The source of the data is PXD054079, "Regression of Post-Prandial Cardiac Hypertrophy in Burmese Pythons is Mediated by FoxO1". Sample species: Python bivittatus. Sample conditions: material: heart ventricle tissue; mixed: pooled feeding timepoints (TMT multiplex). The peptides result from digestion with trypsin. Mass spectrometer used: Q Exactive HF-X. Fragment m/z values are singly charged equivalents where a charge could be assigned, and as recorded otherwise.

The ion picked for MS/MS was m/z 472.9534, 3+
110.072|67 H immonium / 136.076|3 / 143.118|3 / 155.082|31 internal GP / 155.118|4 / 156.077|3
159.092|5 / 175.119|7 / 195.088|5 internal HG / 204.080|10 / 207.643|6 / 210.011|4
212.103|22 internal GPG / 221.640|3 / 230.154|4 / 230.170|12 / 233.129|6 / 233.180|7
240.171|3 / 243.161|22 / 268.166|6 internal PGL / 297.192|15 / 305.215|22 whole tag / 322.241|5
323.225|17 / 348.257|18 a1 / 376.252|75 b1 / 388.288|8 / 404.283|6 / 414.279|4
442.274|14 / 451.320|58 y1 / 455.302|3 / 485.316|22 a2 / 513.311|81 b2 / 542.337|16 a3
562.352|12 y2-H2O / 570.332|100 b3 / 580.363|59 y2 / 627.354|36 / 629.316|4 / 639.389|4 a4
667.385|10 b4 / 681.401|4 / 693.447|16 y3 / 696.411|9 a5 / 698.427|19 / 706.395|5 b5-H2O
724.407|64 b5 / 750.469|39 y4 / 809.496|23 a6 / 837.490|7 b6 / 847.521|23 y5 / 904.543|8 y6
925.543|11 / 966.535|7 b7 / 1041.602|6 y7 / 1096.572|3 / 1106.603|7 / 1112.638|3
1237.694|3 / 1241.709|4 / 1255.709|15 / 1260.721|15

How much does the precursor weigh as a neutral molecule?
By the relation M = (m/z − 1.00728) × 3, M is 1415.838 Da.

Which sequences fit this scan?
(+304.21)-AHGPGLEK(+304.21) (confidence 99%)

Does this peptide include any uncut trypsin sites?
It has none.

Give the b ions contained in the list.
b1, b2, b3, b4, b5, b6 and b7.

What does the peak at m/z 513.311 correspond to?
The peak at m/z 513.311 comes from b2, that is, the first 2 residues (AH), charge 1+.

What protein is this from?
Filamin-A isoform X1 (FLNA, A0A9F2N943), residues 685 to 692.